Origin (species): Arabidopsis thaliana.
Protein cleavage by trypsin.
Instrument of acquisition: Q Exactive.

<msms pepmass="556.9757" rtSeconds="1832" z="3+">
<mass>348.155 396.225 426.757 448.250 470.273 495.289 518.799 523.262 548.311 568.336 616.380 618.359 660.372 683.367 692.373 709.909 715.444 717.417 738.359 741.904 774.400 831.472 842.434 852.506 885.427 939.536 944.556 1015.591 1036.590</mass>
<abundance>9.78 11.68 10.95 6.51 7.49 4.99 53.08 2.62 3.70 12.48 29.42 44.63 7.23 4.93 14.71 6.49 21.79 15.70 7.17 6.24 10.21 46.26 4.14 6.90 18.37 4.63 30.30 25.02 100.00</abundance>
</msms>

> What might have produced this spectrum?
SVVM(ox)TVPSHVASGLLR 0.99

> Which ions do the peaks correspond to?
y6 (616.380), y7 (715.444), y8 (852.506), y8++ (426.757), y9 (939.536), y9++ (470.273), y10 (1036.590), y10++ (518.799), y11++ (568.336), y13++ (692.373), y14++ (741.904), y13-CH4SO++ (660.372), y13-H2O++ (683.367), y14-CH4SO++ (709.909)

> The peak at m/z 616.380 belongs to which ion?
At m/z 616.380: y6, corresponding to the last 6 residues (ASGLLR), charge 1+.